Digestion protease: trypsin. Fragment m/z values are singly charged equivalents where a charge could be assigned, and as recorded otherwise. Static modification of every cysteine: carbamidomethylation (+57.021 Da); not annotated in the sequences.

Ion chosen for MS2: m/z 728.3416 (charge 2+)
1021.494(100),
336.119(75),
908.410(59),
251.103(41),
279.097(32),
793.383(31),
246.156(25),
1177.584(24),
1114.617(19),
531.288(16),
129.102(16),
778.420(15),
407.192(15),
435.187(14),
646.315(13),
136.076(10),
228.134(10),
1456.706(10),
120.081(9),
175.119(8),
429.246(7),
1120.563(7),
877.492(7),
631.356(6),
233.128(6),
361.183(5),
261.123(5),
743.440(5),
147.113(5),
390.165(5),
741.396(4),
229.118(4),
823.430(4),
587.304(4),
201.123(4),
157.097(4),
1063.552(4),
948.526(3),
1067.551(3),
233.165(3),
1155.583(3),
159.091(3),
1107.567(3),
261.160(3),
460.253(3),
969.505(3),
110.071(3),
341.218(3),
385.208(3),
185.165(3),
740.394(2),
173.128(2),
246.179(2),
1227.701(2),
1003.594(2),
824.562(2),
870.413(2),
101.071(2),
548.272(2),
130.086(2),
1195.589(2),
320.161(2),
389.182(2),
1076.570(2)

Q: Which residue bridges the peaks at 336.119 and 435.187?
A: A difference of 99.068 is observed; it matches valine (V), residue mass 99.068.

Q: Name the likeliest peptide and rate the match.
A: {"DYGVLDFDAVDAR": "99%"}

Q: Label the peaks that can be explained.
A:
1021.494: y(9)
336.119: b(3)
908.410: y(8)
251.103: a(2)
279.097: b(2)
793.383: y(7)
246.156: y(2)
1177.584: y(11)
531.288: y(5)
129.102: int. GV-CO
407.192: a(4)
435.187: b(4)
646.315: y(6)
136.076: immonium Y
120.081: immonium F
175.119: y(1)
1120.563: y(10)
361.183: y(3)
229.118: int. LD
201.123: int. LD-CO
157.097: int. GV
460.253: y(4)
385.208: int. GVLD
548.272: b(5)
320.161: int. YGV

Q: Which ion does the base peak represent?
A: m/z 1021.494 is identified as y(9), representing the last 9 residues (LDFDAVDAR), charge 1+.

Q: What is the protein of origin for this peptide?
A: Nuclear pore protein (LOC104242925, A0A1U7Y305, Nicotiana sylvestris), residues 328 to 340 (not unique: other genes encoding it, 4).

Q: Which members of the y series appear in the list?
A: y1, y2, y3, y4, y5, y6, y7, y8, y9, y10 and y11.

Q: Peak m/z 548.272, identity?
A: m/z 548.272: b(5), the first 5 residues (DYGVL), charge 1+.